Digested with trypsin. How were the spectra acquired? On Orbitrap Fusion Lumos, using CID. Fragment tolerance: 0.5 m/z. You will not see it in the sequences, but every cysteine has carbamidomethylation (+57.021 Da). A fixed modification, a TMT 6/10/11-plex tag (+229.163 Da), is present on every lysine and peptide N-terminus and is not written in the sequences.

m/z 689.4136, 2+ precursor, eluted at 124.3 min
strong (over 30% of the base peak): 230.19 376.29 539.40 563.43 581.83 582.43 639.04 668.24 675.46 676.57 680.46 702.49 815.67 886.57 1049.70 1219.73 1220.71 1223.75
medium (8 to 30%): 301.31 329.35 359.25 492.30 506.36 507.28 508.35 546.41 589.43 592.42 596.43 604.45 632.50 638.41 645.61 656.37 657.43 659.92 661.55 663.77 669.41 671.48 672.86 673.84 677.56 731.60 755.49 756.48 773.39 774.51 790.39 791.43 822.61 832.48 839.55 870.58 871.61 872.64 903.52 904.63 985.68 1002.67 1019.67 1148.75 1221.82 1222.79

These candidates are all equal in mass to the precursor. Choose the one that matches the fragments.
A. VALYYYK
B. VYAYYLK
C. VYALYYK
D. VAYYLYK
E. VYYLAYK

C, VYALYYK. b and y ions matched: 8 for A, 8 for B, 12 for C, 8 for D and 8 for E.

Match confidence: high
Fragment assignments:
- y1, 376.29
- y2, 539.40
- y3, 702.49
- y4, 815.67
- y5, 886.57
- y6, 1049.70
- b1, 329.35
- b2, 492.30
- b3, 563.43
- b5, 839.55
- b6, 1002.67
- a1, 301.31
- prec-H2O++, 680.46